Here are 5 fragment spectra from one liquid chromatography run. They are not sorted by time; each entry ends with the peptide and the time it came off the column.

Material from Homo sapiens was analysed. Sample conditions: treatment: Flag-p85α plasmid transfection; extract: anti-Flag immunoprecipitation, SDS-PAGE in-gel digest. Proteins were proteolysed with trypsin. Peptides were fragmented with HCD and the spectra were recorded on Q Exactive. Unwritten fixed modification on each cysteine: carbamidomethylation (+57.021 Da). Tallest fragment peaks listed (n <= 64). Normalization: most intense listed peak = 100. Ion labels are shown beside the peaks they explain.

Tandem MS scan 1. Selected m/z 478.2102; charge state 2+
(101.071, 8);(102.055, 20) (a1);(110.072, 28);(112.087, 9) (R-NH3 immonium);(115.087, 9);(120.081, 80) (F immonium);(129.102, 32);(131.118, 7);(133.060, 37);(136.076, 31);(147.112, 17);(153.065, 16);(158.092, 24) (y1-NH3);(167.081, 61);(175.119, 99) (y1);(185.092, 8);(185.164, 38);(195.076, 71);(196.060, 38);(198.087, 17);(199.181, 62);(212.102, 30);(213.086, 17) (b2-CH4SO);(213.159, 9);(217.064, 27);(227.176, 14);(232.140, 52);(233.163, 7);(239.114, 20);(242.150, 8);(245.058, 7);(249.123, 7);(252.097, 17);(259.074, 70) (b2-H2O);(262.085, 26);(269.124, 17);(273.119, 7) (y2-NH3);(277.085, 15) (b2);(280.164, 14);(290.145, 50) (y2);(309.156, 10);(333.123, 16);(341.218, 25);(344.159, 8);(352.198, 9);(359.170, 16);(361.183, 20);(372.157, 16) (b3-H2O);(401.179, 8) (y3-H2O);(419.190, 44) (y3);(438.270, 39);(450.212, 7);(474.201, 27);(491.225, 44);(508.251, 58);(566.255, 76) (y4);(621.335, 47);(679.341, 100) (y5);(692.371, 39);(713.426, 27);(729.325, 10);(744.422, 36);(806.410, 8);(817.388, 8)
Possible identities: {"EM(ox)LFEDR": "90%"}
Recorded at 33.0 min

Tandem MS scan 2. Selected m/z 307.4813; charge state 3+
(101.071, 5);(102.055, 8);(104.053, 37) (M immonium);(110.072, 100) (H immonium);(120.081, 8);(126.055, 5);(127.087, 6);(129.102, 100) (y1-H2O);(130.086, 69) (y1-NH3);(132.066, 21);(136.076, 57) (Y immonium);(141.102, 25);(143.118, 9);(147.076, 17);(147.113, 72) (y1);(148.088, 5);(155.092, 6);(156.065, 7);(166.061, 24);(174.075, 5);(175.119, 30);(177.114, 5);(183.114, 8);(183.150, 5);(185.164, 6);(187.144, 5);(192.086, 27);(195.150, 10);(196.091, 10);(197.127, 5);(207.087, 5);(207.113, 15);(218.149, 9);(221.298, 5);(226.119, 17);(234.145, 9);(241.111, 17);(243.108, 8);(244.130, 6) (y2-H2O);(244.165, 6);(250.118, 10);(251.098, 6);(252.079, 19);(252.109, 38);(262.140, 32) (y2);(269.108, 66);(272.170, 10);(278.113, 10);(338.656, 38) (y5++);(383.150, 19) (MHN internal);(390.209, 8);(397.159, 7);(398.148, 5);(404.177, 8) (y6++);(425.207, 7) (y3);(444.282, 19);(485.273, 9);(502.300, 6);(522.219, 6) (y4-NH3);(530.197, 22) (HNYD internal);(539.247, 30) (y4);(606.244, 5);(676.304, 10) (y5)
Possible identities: {"IMHNYDK": "99%"}
Recorded at 12.3 min

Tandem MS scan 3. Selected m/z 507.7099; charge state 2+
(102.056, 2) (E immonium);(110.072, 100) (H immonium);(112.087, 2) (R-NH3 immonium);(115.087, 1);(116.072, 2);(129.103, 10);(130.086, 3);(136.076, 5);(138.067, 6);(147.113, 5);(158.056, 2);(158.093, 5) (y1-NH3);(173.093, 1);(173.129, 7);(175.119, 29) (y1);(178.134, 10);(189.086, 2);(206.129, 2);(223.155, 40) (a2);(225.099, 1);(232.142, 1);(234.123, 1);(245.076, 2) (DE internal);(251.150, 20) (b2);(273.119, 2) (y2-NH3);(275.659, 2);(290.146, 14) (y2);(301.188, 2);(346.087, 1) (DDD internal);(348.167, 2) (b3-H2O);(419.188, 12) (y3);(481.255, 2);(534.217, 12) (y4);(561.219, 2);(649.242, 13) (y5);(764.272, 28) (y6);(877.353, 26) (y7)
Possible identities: {"HLDDDEDR": "99%"}
Recorded at 9.7 min

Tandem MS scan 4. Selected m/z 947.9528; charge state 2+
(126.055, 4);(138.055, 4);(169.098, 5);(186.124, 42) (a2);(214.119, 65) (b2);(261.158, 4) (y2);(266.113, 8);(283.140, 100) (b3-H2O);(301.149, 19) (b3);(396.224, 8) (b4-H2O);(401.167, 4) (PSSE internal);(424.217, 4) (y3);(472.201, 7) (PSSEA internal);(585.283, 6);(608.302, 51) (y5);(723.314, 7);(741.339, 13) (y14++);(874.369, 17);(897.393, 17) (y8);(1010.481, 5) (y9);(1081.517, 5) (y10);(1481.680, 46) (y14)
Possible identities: {"NVSIPSSEALSSDPSYNK": "99%"}
Recorded at 42.7 min

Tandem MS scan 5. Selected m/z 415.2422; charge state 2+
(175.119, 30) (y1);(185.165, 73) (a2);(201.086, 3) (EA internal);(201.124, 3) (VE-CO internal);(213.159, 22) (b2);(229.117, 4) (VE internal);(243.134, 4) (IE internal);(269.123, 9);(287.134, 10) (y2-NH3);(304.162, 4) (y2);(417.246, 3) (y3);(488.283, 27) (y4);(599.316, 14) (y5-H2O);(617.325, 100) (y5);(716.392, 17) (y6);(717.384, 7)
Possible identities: {"LVEAIER": "99%"}
Recorded at 26.8 min